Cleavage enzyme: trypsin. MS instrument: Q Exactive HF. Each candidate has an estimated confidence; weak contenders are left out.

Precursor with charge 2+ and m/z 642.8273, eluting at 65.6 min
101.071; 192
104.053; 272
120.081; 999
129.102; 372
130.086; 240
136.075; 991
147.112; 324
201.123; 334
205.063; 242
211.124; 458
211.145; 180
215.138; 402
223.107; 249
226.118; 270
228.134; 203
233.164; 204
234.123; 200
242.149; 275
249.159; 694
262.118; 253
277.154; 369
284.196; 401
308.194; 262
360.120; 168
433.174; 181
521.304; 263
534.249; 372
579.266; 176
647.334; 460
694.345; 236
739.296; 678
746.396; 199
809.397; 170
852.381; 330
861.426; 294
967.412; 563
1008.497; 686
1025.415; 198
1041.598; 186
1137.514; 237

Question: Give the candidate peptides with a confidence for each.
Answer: {"YLFDVLGGSEGK": "very high, 99%"}

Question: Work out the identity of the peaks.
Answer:
120.081 → imm(F)
129.102 → y1-H2O
130.086 → y1-NH3
136.075 → imm(Y)
147.112 → y1
228.134 → internal-LGG
249.159 → a2
277.154 → b2
534.249 → y6
647.334 → y7
746.396 → y8
861.426 → y9
1008.497 → y10